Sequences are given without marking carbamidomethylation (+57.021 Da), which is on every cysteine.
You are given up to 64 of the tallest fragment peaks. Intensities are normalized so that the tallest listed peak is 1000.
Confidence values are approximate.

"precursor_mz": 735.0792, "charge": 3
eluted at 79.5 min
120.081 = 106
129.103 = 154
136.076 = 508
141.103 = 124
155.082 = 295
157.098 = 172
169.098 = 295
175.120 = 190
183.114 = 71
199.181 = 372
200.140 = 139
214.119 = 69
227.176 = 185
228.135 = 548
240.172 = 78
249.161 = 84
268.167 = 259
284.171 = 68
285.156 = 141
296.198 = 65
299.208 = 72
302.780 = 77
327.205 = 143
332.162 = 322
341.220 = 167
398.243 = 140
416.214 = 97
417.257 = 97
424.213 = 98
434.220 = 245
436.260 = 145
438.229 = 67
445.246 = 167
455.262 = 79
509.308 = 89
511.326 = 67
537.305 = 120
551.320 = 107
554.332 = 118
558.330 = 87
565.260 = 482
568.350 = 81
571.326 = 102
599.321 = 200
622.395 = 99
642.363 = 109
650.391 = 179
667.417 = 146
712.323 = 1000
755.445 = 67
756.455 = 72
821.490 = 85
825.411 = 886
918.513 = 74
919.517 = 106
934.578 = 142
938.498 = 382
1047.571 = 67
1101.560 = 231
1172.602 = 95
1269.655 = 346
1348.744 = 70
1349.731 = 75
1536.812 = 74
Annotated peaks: {"y1": 175.120, "y3": 434.220, "y4": 565.260, "y6": 825.411, "y7": 938.498, "y8": 1101.560, "y9": 1172.602, "y10": 1269.655, "y13": 1536.812, "b2": 157.098, "b3": 228.135, "b4": 327.205, "b6": 554.332, "b7": 667.417, "b9": 821.490, "b10": 934.578, "b6-NH3": 537.305, "b7-NH3": 650.391, "a2": 129.103, "a3": 200.140, "a4": 299.208, "internal PA-CO": 141.103, "internal PG": 155.082, "internal PA": 169.098, "internal LI-CO": 199.181, "internal VN": 214.119, "internal LI": 227.176, "internal IPG": 268.167, "internal AVN": 285.156, "internal PAY": 332.162, "internal NLI": 341.220, "internal AVNL": 398.243, "internal PGLPA": 436.260, "internal LPAY": 445.246, "internal PAYIL": 558.330, "internal PGLPAY": 599.321, "immonium F": 120.081, "immonium Y": 136.076}
Top candidate: GVAVNLIPGLPAYILFMCVR, probability 99%
Mods: only the fixed ones | Formula: C103H167N25O24S2 | Mass error: +4.6 ppm | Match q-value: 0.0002 | Order not shown by the fragments: G1-V2, N5-L6, P8-G9, L15-F16, C18-V19

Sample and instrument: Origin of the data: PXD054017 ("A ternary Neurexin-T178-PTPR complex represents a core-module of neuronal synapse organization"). Species listed for the study: Mus musculus and Rattus norvegicus. Digestion of the proteins employed trypsin. Which fragmentation method? HCD.